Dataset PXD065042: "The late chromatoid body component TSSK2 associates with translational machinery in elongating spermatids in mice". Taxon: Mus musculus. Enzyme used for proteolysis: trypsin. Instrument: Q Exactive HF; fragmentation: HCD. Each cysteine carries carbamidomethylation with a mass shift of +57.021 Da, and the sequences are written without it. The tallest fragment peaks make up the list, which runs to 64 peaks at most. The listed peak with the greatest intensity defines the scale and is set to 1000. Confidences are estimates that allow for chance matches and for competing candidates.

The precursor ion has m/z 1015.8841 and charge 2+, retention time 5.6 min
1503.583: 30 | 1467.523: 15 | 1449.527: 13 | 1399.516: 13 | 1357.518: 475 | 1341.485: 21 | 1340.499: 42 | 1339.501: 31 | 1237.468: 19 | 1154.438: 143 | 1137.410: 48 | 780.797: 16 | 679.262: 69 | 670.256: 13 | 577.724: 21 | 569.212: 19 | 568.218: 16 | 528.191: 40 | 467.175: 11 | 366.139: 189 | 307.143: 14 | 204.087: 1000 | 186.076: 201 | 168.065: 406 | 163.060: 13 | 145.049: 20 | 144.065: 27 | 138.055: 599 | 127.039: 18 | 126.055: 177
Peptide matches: {"CPTNNTCCK with an N-glycan of composition HexNAc2Hex2Fuc1 (+876.322 Da) (unlocalised)": "90%"}
Identified fragments: {"y_2 +CK": 307.143, "y_3 +C": 467.175, "y_4 +T": 568.218, "b_6-H2O": 670.256, "oxonium HexNAc fragment": 138.055, "oxonium HexNAc fragment": 144.065, "oxonium HexNAc-2H2O": 168.065, "oxonium HexNAc-H2O": 186.076, "oxonium HexNAc": 204.087, "oxonium HexHexNAc": 366.139, "oxonium Hex2HexNAc": 528.191, "Y0++": 577.724, "Y1++": 679.262, "Y2++": 780.797, "Y0": 1154.438, "Y1": 1357.518, "Y1+Fuc": 1503.583}